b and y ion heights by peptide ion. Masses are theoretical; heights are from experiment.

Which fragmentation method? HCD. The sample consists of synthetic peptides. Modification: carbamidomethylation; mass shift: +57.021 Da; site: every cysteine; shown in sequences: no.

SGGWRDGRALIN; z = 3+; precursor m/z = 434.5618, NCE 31
133.061 ... 639 <y1>
145.061 ... 130 <b2>
246.145 ... 30 <y2>
388.162 ... 10 <b4>
436.710 ... 180 <b8(2+)>
472.228 ... 330 <b9(2+)>
528.770 ... 999 <b10(2+)>
550.802 ... 110 <y9(2+)>
579.312 ... 350 <y10(2+)>
585.312 ... 270 <b11(2+)>
607.823 ... 559 <y11(2+)>
643.389 ... 10 <y6>
659.290 ... 100 <b6>
758.416 ... 30 <y7>
1056.533 ... 30 <b10>

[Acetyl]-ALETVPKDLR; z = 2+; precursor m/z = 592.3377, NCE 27
175.119 ... 70 <y1>
227.139 ... 190 <b2>
288.203 ... 300 <y2>
314.692 ... 40 <y5(2+)>
356.182 ... 170 <b3>
364.227 ... 20 <y6(2+)>
403.230 ... 30 <y3>
414.751 ... 160 <y7(2+)>
457.229 ... 200 <b4>
479.272 ... 180 <y8(2+)>
531.325 ... 20 <y4>
535.814 ... 250 <y9(2+)>
556.298 ... 30 <b5>
628.378 ... 999 <y5>
727.446 ... 170 <y6>
828.494 ... 290 <y7>
896.472 ... 160 <b8>
957.536 ... 120 <y8>
1009.556 ... 30 <b9>

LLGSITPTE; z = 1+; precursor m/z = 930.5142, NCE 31
148.060 ... 90 <y1>
227.175 ... 180 <b2>
249.108 ... 280 <y2>
284.197 ... 170 <b3>
346.161 ... 999 <y3>
371.229 ... 290 <b4>
447.209 ... 729 <y4>
585.361 ... 190 <b6>

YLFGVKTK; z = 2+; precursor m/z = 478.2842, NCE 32
147.113 ... 20 <y1>
248.160 ... 60 <y2>
277.155 ... 270 <b2>
340.211 ... 110 <y6(2+)>
376.255 ... 120 <y3>
396.753 ... 40 <y7(2+)>
475.324 ... 40 <y4>
532.345 ... 300 <y5>
679.414 ... 999 <y6>
792.498 ... 150 <y7>

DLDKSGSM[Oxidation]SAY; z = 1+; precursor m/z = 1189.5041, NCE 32
229.118 ... 240 <b2>
344.145 ... 370 <b3>
472.240 ... 390 <b4>
559.272 ... 999 <b5>
616.294 ... 599 <b6>
703.326 ... 589 <b7>
846.366 ... 400 <y8>
961.393 ... 480 <y9>

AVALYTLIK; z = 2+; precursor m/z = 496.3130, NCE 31
147.113 ... 50 <y1>
171.113 ... 490 <b2>
242.150 ... 190 <b3>
260.197 ... 60 <y2>
355.234 ... 10 <b4>
373.281 ... 50 <y3>
375.742 ... 10 <y6(2+)>
474.329 ... 90 <y4>
637.392 ... 330 <y5>
750.476 ... 240 <y6>
821.513 ... 999 <y7>
920.582 ... 20 <y8>